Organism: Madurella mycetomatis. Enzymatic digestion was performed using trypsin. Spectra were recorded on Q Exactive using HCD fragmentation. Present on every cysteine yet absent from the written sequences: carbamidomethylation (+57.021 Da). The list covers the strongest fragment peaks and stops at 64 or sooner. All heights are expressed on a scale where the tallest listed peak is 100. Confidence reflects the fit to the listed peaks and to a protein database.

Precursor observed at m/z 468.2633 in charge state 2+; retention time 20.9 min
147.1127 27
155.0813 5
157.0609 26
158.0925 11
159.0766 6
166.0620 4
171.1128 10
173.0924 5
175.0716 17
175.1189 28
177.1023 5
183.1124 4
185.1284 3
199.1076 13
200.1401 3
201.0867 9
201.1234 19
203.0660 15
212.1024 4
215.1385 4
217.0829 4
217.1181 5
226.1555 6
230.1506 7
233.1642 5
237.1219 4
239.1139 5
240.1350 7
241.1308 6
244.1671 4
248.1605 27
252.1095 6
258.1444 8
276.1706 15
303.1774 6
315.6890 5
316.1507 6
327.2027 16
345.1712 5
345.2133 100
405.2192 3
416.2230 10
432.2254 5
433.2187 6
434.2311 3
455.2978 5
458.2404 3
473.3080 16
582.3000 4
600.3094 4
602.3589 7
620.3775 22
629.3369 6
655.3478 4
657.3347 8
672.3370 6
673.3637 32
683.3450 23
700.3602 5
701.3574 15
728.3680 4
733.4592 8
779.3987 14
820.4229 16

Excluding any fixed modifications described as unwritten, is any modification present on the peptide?
Modifications to report: none.

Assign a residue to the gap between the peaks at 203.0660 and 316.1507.
The residue mass of leucine or isoleucine (L/I) is 113.0841, which matches the gap of 113.0847.

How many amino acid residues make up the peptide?
It has 8 residues.

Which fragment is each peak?
| m/z | ion |
|---|---|
| 147.11 | y1 |
| 175.07 | a2 |
| 203.07 | b2 |
| 230.15 | y2-H2O |
| 248.16 | y2 |
| 316.15 | b3 |
| 327.20 | y3-H2O |
| 345.21 | y3 |
| 455.30 | y4-H2O |
| 473.31 | y4 |
| 620.38 | y5 |
| 733.46 | y6 |

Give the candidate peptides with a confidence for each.
1. SDIFKPTK - 99%

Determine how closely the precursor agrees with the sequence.
The computed m/z is 468.2635; the error is therefore -0.4 ppm.

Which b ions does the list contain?
b2 and b3.